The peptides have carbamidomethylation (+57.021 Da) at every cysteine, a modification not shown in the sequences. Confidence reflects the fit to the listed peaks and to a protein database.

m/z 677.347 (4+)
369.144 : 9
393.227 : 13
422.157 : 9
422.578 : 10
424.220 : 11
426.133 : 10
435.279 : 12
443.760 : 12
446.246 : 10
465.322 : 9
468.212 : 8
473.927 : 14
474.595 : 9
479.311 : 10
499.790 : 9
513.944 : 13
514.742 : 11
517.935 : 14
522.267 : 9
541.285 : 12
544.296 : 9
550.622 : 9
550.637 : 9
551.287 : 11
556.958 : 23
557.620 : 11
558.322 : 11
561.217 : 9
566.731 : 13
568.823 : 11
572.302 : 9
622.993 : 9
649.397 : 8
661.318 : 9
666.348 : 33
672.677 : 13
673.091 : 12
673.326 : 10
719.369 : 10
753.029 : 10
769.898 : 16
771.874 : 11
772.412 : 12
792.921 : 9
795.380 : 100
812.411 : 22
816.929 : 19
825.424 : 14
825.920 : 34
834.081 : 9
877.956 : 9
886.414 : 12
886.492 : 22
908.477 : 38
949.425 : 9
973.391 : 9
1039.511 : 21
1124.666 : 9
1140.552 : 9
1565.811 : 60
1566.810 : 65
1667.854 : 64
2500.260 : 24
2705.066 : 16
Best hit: HILAAHEIIHSNTETMLEEQVYK (highly likely)
Calculated mass: 2705.3483 Da
Intensity explained: 43%
Protein match: Cilia- and flagella-associated protein 91 (Cfap91, Q8BRC6)
Organism: Mus musculus
Neutral mass: 2705.359 Da
Interpreted peaks: int. LAAH (393.227); b4 (435.279); b12+++ (446.246); b9++ (499.790); y5 (666.348); p-NH3++++ (673.091); b13++ (719.369); b7 (772.412); y6 (795.380); b15-H2O++ (825.424); b15-NH3++ (825.920); y7 (908.477); y8 (1039.511); y9 (1140.552); b14 (1566.810); b15 (1667.854)

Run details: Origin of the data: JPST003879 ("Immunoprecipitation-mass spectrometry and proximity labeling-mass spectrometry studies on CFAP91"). Species of origin: Mus musculus. The study asks which proteins interact with or lie close to the radial spoke 3 protein CFAP91 in mouse testis and sperm. Testis lysates from wild-type mice and from Cfap91 knockout mice rescued with a CFAP91-BioID2-3xFLAG transgene were immunoprecipitated with anti-FLAG. Sperm from the same genotypes were biotin-labelled and streptavidin pull-downs were analysed by LC-MS/MS. Experimental condition: method: nanoLC-MS/MS, timsTOF Pro. The peptides result from digestion with trypsin.